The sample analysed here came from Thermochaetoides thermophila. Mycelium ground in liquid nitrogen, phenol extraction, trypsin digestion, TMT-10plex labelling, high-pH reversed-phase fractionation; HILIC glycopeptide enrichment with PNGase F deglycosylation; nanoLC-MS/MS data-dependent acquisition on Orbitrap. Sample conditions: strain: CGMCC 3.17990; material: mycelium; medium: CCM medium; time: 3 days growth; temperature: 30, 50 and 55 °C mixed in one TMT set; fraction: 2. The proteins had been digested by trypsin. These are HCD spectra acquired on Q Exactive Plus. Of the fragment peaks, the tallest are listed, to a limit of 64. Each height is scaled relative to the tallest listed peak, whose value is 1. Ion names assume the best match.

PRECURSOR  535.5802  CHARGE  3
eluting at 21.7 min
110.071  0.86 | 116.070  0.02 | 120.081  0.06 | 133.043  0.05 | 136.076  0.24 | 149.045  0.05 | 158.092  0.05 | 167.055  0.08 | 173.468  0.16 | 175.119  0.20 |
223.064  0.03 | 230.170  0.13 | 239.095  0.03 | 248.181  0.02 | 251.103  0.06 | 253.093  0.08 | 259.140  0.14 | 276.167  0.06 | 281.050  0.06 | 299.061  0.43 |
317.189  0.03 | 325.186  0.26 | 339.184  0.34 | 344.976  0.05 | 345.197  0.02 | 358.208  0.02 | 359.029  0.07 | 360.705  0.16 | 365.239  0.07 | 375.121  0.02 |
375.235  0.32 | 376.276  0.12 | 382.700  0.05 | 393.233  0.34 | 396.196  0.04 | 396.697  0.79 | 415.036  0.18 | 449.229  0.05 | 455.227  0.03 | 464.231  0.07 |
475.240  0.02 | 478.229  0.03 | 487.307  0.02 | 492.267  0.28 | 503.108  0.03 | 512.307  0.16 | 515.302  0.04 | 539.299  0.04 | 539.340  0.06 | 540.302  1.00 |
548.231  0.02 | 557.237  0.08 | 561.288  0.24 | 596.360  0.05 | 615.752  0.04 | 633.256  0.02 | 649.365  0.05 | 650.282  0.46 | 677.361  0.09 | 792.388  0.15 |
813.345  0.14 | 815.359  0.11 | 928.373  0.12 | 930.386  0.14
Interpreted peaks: 175.119 y1+ +R | 276.167 y2+ +T | 375.235 y3+ +V | 393.233 b1+ +[TMT6plex]-Y | 540.302 b2+ +F | 677.361 b3+ +H | 339.184 b3++ | 792.388 b4+ +D | 396.697 b4++ | 478.229 b5++ +Y | 615.752 b7++ +C[Carbamidomethyl]N[Deamidated] | 158.092 y1-NH3+ | 259.140 y2-NH3+ | 358.208 y3-NH3+ | 365.239 a1+ | 512.307 a2+ | 649.365 a3+ | 253.093 int HD | 110.071 imm. H | 120.081 imm. F | 133.043 imm. C(cam) | 136.076 imm. Y | 230.170 intact tag
Sequences that fit:
  [TMT6plex]-YFHDYC[Carbamidomethyl]N[Deamidated]VTR	firm
Mods: a TMT 6/10/11-plex tag on the N-terminus, carbamidomethylation on C6 and deamidation on N7; Bonds covered: 8 of 9; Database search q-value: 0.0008; Residues whose order the peaks leave open: C6-N7